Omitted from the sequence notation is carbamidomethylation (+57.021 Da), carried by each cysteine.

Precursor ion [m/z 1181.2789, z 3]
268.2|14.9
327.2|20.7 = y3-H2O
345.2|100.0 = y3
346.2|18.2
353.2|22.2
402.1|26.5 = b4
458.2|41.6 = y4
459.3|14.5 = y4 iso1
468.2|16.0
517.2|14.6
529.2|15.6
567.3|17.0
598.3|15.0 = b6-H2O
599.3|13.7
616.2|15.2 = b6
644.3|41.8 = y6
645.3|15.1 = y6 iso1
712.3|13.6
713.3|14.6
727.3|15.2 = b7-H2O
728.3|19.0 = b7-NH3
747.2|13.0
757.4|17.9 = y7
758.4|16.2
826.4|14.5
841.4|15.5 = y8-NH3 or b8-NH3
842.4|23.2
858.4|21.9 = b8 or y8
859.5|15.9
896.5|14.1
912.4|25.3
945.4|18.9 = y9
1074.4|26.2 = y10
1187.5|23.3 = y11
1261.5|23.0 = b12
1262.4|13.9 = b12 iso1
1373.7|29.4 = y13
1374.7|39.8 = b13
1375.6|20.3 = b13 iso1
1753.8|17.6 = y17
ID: NTGEITELAGCDLLTISPGLLGELESTIGELPTK, probability 90%
Modified residues: only the fixed ones
Mass error: +0.8 ppm
Explained intensity: 68%
Bond coverage: 13 of 33
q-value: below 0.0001
From protein: Transaldolase (tal, Q119R0)
Location: 233-266
Species: Trichodesmium erythraeum
Neutral mass: 3540.815 Da
Residues whose order the peaks leave open: N1-E4, I5-T6, E7-D12, L14-S17, P18-L21, G22-E23, S26-T27, G29-E30, P32-K34

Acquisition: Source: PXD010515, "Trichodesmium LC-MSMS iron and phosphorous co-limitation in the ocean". Sample origin: Trichodesmium erythraeum IMS101. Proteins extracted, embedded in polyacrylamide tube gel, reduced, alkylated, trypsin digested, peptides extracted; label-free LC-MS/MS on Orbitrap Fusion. Sample conditions: strain: IMS101. For digestion, trypsin was used. The peptides were measured on Orbitrap Fusion. Fragment m/z values are accurate only to about 0.5.